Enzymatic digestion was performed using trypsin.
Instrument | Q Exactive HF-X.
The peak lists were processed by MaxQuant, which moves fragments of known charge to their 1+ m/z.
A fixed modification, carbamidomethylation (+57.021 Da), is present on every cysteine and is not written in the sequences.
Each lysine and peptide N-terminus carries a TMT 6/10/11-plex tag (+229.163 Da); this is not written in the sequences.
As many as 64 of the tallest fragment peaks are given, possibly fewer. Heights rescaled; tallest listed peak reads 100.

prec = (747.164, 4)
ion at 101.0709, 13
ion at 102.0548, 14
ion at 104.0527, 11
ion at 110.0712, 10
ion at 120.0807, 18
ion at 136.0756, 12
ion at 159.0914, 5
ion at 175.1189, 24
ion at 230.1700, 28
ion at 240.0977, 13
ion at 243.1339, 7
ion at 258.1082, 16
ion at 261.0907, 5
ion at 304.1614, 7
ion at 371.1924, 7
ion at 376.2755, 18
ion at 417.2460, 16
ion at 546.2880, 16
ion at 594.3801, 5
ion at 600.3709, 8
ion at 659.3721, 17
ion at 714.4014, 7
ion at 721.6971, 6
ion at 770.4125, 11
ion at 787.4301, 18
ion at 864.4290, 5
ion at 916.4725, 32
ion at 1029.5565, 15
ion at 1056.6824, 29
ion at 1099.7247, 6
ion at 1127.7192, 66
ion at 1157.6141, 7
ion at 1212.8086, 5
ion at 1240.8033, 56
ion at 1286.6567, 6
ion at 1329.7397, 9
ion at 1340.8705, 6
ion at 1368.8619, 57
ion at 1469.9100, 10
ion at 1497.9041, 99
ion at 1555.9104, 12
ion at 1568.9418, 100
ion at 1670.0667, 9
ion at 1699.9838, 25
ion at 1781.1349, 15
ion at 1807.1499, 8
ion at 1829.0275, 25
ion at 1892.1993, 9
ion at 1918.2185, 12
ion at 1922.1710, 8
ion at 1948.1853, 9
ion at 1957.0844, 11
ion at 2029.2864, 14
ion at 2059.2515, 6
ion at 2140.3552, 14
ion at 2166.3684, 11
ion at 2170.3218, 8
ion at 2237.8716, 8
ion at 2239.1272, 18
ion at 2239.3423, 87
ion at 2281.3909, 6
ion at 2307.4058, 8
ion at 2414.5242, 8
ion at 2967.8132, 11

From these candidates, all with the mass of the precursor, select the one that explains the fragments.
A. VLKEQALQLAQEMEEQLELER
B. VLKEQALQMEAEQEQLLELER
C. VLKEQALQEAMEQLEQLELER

Best fit: C
A count of matched b and y ions gives 11 for A, 15 for B and 19 for C.

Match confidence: 0.99
Identified fragments:
- 1568.9418: b10
- 1497.9041: b9
- 1127.7192: b6
- 1368.8619: b8
- 1240.8033: b7
- 916.4725: y7
- 1056.6824: b5
- 230.1700: cleaved tag
- 1829.0275: b12
- 1699.9838: b11
- 175.1189: y1
- 787.4301: y6
- 659.3721: y5
- 546.2880: y4
- 258.1082: internal-EQ
- 417.2460: y3
- 1029.5565: y8
- 102.0548: imm E
- 101.0709: imm Q
- 240.0977: internal-EQ-H2O
- 104.0527: imm M
- 1957.0844: b13
- 1469.9100: a9
- 371.1924: internal-LQE
- 304.1614: y2
- 1157.6141: y9
- 243.1339: internal-LE
- 1340.8705: a8
- 1099.7247: a6
- 1286.6567: y10
- 261.0907: internal-ME
- 1212.8086: a7